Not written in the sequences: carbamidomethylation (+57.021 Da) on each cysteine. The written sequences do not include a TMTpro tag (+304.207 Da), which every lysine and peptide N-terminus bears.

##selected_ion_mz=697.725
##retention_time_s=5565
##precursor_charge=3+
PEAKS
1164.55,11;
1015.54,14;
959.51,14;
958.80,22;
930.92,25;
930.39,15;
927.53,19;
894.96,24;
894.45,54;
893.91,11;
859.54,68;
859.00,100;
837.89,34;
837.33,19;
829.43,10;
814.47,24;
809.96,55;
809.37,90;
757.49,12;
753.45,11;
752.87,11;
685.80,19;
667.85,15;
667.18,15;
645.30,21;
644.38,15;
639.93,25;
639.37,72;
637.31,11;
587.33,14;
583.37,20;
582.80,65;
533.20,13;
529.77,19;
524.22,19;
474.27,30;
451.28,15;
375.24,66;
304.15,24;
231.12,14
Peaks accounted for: 304.15 y2, 375.24 y3, 474.27 y4, 524.22 b8-18^2, 533.20 b8^2, 582.80 b9^2, 587.33 y5, 639.37 b10^2, 752.87 b12^2, 809.37 b13^2, 814.47 y7, 859.00 b14^2, 894.45 b15^2, 927.53 y8, 959.51 b16^2, 1164.55 b9
ID: SIEGGTSEVLLNIVAER
Estimated confidence: 90%
Modifications: only the fixed ones; Elemental formula: C84[13C]7H156N22[15N]2O31; Share of listed intensity explained: 55%; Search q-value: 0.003; Peptide ends: one end was not made by the enzyme; Residues the ladder does not order: S1-E8, L11-N12

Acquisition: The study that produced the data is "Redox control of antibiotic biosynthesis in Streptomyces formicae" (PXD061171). The sample under study is from Streptomyces formicae. Recorded for this sample: material: whole-cell biomass; medium: SFM agar; time: 5 days growth. For digestion, trypsin was used. Data were collected with CID fragmentation on Orbitrap Eclipse. Fragment tolerance: 0.5 m/z.